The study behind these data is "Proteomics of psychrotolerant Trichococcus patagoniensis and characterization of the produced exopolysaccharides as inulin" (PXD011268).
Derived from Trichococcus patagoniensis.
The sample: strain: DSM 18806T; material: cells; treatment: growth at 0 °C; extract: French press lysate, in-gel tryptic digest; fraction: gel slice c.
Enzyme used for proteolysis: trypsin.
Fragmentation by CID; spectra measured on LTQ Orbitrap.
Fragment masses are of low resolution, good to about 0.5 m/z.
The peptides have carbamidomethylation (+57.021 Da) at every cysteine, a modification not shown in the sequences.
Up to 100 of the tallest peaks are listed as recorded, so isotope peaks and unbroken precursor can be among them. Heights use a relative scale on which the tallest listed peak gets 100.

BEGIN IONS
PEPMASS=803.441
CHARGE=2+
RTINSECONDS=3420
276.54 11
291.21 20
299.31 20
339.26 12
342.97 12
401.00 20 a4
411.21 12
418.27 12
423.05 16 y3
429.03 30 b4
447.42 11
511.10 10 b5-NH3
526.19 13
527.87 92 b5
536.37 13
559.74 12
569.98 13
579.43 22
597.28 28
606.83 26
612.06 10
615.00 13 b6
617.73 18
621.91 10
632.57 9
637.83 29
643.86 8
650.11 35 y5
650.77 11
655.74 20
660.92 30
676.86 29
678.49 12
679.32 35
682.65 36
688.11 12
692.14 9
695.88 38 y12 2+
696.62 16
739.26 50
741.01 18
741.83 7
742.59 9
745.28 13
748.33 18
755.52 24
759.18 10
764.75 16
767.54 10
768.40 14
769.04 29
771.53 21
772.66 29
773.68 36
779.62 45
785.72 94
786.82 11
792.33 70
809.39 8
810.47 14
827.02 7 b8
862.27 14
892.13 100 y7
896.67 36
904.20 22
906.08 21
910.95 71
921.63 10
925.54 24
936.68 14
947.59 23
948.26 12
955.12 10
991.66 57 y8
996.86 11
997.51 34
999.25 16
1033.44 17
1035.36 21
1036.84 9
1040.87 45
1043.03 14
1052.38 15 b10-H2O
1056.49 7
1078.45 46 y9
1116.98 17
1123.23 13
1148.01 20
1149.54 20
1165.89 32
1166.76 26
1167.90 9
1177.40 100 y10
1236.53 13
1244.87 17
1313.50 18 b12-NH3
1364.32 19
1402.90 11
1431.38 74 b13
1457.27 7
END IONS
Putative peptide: SQNVVSVIENIFTR
Match confidence: confident
PTMs: none
Monoisotopic mass: 1604.8522 Da
Backbone bonds with an ion: 9 of 13
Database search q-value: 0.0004
Observed mass: 1604.867 Da